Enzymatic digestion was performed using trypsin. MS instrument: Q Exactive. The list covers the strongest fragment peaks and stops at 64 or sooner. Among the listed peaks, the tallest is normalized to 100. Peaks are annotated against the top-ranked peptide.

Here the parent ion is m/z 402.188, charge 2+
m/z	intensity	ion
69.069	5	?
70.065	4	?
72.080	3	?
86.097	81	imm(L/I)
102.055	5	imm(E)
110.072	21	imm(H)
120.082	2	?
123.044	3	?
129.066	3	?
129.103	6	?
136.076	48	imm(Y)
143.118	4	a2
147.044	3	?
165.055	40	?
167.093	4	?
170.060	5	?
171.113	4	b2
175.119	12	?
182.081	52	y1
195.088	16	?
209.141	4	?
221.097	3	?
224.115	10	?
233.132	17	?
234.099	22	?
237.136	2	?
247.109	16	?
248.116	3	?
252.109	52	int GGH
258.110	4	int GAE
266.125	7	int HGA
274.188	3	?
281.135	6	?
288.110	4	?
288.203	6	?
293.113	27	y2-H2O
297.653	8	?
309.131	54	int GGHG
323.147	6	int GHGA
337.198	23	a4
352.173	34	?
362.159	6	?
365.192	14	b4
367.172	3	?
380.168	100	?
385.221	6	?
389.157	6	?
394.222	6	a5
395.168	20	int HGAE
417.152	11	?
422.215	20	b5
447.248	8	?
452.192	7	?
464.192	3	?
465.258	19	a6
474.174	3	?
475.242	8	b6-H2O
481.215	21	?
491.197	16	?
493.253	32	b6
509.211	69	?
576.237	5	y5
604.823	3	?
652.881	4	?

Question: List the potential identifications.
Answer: IGGHGAEY
Chance of being right: 0.99
Runners-up: none

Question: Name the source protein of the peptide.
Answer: Hemoglobin subunit alpha (Hba, P01942), residues 18 to 25 (other genes whose proteins hold it: 7).

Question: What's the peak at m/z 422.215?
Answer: Peak at m/z 422.215, assigned b5: the first 5 residues (IGGHG), charge 1+.